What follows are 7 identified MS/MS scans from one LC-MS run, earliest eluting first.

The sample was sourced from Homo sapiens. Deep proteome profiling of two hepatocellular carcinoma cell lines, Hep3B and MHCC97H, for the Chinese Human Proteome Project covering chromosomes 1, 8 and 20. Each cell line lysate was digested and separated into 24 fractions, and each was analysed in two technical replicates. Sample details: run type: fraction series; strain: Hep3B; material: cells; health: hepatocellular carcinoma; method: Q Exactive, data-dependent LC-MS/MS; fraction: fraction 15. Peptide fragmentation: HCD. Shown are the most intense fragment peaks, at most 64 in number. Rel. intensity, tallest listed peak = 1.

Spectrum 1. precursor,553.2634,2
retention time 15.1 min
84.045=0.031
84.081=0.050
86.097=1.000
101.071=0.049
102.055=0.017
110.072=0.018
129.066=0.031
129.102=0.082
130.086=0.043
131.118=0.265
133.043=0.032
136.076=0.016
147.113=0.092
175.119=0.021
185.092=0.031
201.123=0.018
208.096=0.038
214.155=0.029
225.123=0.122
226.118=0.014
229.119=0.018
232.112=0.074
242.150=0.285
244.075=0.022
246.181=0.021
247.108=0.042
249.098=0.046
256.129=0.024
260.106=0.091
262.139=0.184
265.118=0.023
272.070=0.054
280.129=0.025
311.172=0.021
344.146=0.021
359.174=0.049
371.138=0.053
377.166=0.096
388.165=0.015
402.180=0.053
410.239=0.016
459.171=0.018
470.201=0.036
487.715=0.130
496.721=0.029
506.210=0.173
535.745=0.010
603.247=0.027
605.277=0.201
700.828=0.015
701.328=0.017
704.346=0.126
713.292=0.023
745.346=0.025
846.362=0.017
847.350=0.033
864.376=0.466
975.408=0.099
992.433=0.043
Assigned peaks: 84.045 (Imm-E-H2O), 84.081 (Imm-K-NH3), 86.097 (Imm-L/I), 101.071 (Imm-Q), 102.055 (Imm-E), 129.102 (y1-H2O), 130.086 (y1-NH3), 133.043 (Imm-C(cam)), 147.113 (y1), 201.123 (internal VE-CO), 214.155 (a2), 225.123 (b2-NH3), 229.119 (internal VE), 232.112 (internal C[+57.0215]V-CO), 242.150 (b2), 260.106 (internal C[+57.0215]V), 262.139 (y2), 344.146 (internal VED), 359.174 (internal C[+57.0215]VV), 377.166 (y3), 388.165 (internal QC[+57.0215]V), 402.180 (b3), 459.171 (internal VEDD), 487.715 (y8-H2O²⁺), 496.721 (y8²⁺), 506.210 (y4), 605.277 (y5), 704.346 (y6), 846.362 (y7-H2O), 847.350 (y7-NH3), 864.376 (y7), 975.408 (y8-NH3), 992.433 (y8)
Match: IQC[+57.0215]VVEDDK
P(correct): 99%
Runners-up: none
PTMs: carbamidomethylation on C3; Calculated monoisotopic mass: 1104.5121 Da; Bonds covered: 8 of 8; Order taken from the database: none

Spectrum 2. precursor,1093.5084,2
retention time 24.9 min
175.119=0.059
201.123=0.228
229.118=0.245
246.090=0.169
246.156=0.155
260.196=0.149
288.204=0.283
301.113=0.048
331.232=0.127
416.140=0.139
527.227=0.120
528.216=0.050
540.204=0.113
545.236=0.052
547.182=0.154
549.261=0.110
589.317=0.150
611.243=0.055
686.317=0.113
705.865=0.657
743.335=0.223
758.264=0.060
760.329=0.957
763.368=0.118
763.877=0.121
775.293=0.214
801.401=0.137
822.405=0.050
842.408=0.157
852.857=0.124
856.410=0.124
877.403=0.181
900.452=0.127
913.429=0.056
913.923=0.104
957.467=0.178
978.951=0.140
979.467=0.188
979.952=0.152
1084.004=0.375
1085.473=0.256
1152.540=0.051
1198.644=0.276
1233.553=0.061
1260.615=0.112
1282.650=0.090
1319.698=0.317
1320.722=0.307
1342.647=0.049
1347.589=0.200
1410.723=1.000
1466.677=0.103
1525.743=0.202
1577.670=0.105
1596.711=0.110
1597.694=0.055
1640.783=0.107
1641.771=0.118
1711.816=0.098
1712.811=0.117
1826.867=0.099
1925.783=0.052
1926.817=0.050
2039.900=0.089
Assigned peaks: 201.123 (a2), 229.118 (b2), 246.090 (internal MN), 260.196 (y2), 301.113 (internal NAD), 331.232 (y3), 416.140 (internal NADD), 527.227 (b5-H2O), 528.216 (b5-NH3), 545.236 (b5), 589.317 (y5), 705.865 (y12²⁺), 758.264 (b7-NH3), 763.368 (y13²⁺), 763.877 (y13²⁺+i), 775.293 (b7), 801.401 (y7), 856.410 (y15²⁺), 913.429 (y16²⁺), 913.923 (y16²⁺+i), 978.951 (y17²⁺), 1084.004 (parent-H2O²⁺), 1198.644 (y10), 1410.723 (y12), 1525.743 (y13), 1596.711 (b14), 1640.783 (y14), 1711.816 (y15), 1712.811 (y15+i)
Match: EVMNADDPDLQRPDEEAIK picked at isotope +1
P(correct): 90%
Runners-up: none
PTMs: none; Calculated monoisotopic mass: 2184.0005 Da; Bonds covered: 11 of 18; Order taken from the database: E1-V2, P8-D9, L10-R12, P13-D14, I18-K19

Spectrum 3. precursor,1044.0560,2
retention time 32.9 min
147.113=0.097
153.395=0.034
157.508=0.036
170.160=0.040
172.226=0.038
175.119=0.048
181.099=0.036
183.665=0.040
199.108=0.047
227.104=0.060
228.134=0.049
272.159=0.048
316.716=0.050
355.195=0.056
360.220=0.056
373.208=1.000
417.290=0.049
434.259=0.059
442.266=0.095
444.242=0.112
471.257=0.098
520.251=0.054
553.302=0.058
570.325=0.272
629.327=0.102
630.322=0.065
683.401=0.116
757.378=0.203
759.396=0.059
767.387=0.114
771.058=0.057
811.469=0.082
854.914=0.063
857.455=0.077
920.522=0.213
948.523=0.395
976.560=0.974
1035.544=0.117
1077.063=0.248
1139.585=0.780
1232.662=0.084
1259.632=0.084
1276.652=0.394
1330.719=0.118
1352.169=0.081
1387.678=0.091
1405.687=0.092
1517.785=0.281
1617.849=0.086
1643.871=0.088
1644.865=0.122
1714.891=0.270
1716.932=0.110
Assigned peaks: 147.113 (y1), 199.108 (internal PE-CO), 227.104 (internal PE), 228.134 (internal QV), 272.159 (b3), 355.195 (y3-H2O), 373.208 (y3), 444.242 (y4), 471.257 (b5), 553.302 (b6-NH3), 570.325 (b6), 629.327 (y6), 630.322 (y11-NH3²⁺), 683.401 (b7), 757.378 (y7), 759.396 (y13²⁺), 811.469 (b8), 948.523 (b9), 1035.544 (parent-NH3²⁺), 1139.585 (y10), 1259.632 (y11-NH3), 1276.652 (y11), 1330.719 (b12), 1387.678 (y12-NH3), 1517.785 (y13), 1643.871 (b15), 1644.865 (b15+i), 1714.891 (b16)
Match: LSAAQVLQHPWVQGQAPEK
P(correct): 99%
Runners-up: none
PTMs: none; Calculated monoisotopic mass: 2086.0960 Da; Bonds covered: 11 of 18; Order taken from the database: L1-A3, A4-Q5, P10-V12, G14-Q15, P17-E18

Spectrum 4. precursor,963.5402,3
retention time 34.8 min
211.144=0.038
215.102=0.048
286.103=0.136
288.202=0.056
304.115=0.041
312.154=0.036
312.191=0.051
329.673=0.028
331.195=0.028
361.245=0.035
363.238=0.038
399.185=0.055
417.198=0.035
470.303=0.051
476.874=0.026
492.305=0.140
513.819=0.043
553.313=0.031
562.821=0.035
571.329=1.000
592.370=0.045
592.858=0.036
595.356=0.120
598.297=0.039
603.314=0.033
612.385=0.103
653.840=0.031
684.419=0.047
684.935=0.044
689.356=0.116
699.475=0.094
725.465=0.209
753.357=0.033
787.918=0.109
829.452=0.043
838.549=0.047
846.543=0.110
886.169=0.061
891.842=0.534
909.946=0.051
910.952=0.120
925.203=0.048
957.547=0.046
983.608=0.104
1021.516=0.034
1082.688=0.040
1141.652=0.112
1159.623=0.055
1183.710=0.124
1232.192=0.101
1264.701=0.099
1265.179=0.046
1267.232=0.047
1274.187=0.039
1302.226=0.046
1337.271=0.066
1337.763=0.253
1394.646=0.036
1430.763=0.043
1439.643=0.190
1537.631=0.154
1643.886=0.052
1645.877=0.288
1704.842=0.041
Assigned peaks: 215.102 (b2), 312.154 (b3), 361.245 (y3), 492.305 (y8²⁺), 592.370 (y10²⁺), 684.419 (y12²⁺), 699.475 (y6), 846.543 (y7), 891.842 (y24³⁺), 957.547 (parent-NH3³⁺), 983.608 (y8), 1021.516 (b19²⁺), 1082.688 (y9), 1183.710 (y10), 1232.192 (y22²⁺), 1337.271 (y24²⁺), 1337.763 (y24²⁺+i)
Match: DVPITSVRPTPQNDAITVHFKPITLK picked at isotope +1
P(correct): 90%
Runners-up: none
PTMs: none; Calculated monoisotopic mass: 2886.5967 Da; Bonds covered: 10 of 25; Order taken from the database: D1-V2, T5-D14, A15-I16, K21-I23, T24-K26

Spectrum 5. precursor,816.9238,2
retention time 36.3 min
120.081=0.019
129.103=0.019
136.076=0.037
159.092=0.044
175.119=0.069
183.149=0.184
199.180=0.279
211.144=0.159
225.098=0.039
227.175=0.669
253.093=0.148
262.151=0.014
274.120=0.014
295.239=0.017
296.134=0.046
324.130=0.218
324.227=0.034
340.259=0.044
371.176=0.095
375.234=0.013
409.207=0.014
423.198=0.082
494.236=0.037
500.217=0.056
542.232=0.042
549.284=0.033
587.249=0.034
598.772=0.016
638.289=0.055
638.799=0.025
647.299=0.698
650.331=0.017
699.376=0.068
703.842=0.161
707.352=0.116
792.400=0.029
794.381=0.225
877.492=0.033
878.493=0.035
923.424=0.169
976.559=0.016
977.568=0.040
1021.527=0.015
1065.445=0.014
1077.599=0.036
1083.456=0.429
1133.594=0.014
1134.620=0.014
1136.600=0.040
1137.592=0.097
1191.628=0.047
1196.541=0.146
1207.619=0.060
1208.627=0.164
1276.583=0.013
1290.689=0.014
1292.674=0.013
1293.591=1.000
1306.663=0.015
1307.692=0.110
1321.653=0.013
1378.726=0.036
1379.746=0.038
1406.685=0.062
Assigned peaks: 175.119 (y1), 183.149 (internal IP-CO), 199.180 (a2), 211.144 (internal IP), 227.175 (b2), 274.120 (internal LC[+57.0215]), 324.227 (internal LIP), 340.259 (b3), 371.176 (internal PLC[+57.0215]), 500.217 (internal PLC[+57.0215]E), 542.232 (y9²⁺), 549.284 (y4), 587.249 (internal PLC[+57.0215]ES), 598.772 (y10²⁺), 638.289 (y11-H2O²⁺), 647.299 (y11²⁺), 650.331 (y5), 703.842 (y12²⁺), 707.352 (y6), 794.381 (y7), 923.424 (y8), 1065.445 (y9-H2O), 1083.456 (y9), 1196.541 (y10), 1293.591 (y11), 1406.685 (y12)
Match: ILIPLC[+57.0215]ESGTC[+57.0215]TLR
P(correct): 99%
Runners-up: none
PTMs: carbamidomethylation on C6 and carbamidomethylation on C11; Calculated monoisotopic mass: 1631.8375 Da; Bonds covered: 10 of 13; Order taken from the database: C11-L13

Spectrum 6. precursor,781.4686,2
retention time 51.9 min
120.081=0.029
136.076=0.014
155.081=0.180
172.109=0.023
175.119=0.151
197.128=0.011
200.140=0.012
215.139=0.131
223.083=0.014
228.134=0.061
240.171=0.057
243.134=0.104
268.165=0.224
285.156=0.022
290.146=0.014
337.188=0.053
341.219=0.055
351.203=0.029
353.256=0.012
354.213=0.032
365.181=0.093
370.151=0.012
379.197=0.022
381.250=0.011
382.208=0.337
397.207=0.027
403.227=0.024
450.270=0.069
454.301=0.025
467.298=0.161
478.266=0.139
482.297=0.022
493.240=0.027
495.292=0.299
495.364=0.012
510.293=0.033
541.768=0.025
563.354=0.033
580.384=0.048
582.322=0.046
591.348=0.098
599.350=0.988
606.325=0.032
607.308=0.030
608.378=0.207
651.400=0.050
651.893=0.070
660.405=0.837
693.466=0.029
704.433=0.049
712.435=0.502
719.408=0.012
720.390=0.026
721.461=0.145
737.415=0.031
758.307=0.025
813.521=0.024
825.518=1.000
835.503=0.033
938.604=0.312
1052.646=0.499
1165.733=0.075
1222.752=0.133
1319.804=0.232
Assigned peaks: 155.081 (internal PG), 175.119 (y1), 197.128 (internal PV), 200.140 (internal LN-CO), 215.139 (a2), 228.134 (internal LN), 243.134 (b2), 268.165 (internal PGL), 285.156 (internal GLN), 290.146 (y2), 341.219 (internal LNI), 379.197 (b4-H2O), 382.208 (internal PGLN), 397.207 (b4), 403.227 (y3), 454.301 (internal LNIL), 482.297 (a5), 495.292 (internal PGLNI), 510.293 (b5), 582.322 (y5-NH3), 599.350 (y5), 606.325 (b6-H2O), 607.308 (b6-NH3), 608.378 (internal PGLNIL), 651.400 (y12-H2O²⁺), 651.893 (y12-NH3²⁺), 660.405 (y12²⁺), 712.435 (y6), 719.408 (b7-H2O), 720.390 (b7-NH3), 737.415 (b7), 825.518 (y7), 938.604 (y8), 1052.646 (y9), 1165.733 (y10), 1222.752 (y11), 1319.804 (y12)
Match: LEPGLNILIPVLDR
P(correct): 99%
Runners-up: none
PTMs: none; Calculated monoisotopic mass: 1560.9239 Da; Bonds covered: 11 of 13; Order taken from the database: L1-E2, P10-V11

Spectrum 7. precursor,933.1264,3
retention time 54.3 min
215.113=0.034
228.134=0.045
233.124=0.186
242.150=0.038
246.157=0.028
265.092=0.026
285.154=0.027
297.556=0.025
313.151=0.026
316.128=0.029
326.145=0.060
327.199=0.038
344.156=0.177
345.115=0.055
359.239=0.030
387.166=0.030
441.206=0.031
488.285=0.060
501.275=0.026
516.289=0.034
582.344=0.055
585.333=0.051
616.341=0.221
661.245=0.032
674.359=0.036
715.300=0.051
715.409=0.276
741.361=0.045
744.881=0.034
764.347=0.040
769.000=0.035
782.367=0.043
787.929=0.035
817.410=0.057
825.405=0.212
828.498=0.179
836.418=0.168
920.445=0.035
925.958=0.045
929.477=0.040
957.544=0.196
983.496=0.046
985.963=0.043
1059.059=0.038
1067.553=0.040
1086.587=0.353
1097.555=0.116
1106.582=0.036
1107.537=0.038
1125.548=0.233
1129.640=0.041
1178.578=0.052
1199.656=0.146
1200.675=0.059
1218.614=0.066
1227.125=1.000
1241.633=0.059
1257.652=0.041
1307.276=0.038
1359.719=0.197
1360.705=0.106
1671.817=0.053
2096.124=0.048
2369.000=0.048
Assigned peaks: 228.134 (internal VQ), 246.157 (y2), 313.151 (internal PSQ), 326.145 (b4-H2O), 344.156 (b4), 359.239 (y3), 441.206 (b5), 488.285 (y4), 616.341 (y5), 715.409 (y6), 741.361 (b8), 828.498 (y7), 836.418 (y14²⁺), 920.445 (y15-H2O²⁺), 929.477 (y15²⁺), 957.544 (y8), 1086.587 (y9), 1097.555 (y18-H2O²⁺), 1106.582 (y18²⁺), 1107.537 (b11-H2O), 1125.548 (b11), 1178.578 (y20²⁺), 1199.656 (y10), 1218.614 (y21-NH3²⁺), 1227.125 (y21²⁺), 1359.719 (y11), 1671.817 (y14)
Match: GTGQPGSRPTWPSQC[+57.0215]LEELVQELAR picked at isotope +1
P(correct): 90%
Runners-up: none
PTMs: carbamidomethylation on C15; Calculated monoisotopic mass: 2795.3661 Da; Bonds covered: 16 of 24; Order taken from the database: G1-Q4, G6-S7, P9-T10, P12-Q14, A24-R25